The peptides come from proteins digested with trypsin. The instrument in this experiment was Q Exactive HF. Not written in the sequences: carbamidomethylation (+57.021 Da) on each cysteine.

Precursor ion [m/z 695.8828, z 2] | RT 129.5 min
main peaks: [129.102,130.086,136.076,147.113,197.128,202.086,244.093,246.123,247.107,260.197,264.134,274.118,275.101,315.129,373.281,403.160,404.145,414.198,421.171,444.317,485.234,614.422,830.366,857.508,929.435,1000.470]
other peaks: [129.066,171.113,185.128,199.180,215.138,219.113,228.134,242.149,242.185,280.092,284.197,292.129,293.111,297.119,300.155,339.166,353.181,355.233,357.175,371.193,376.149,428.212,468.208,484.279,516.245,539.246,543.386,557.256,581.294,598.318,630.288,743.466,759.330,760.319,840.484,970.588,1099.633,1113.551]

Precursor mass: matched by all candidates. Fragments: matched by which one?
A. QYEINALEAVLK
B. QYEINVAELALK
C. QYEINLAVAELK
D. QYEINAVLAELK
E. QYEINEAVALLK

Result: E, QYEINEAVALLK.

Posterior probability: 0.99
Identified fragments: {"147.113": "y1+", "260.197": "y2+", "373.281": "y3+", "444.317": "y4+", "543.386": "y5+", "614.422": "y6+", "743.466": "y7+", "857.508": "y8+", "970.588": "y9+", "1099.633": "y10+", "292.129": "b2+", "421.171": "b3+", "129.102": "y1-H2O+", "130.086": "y1-NH3+", "242.185": "y2-H2O+", "840.484": "y8-NH3+", "274.118": "b2-H2O+", "275.101": "b2-NH3+", "403.160": "b3-H2O+", "404.145": "b3-NH3+", "516.245": "b4-H2O+", "630.288": "b5-H2O+", "759.330": "b6-H2O+", "760.319": "b6-NH3+", "830.366": "b7-H2O+", "929.435": "b8-H2O+", "1000.470": "b9-H2O+", "1113.551": "b10-H2O+", "264.134": "a2+", "171.113": "int(AV)", "185.128": "int(AL)", "228.134": "int(IN)", "242.149": "int(AVA)", "244.093": "int(NE)", "284.197": "int(VAL)", "293.111": "int(YE)", "297.119": "int(NEA-H2O)", "300.155": "int(EAV)", "315.129": "int(NEA)", "339.166": "int(EIN-H2O)", "355.233": "int(AVAL)", "357.175": "int(EIN)", "371.193": "int(EAVA)", "414.198": "int(NEAV)", "428.212": "int(INEA)", "136.076": "immonium Y"}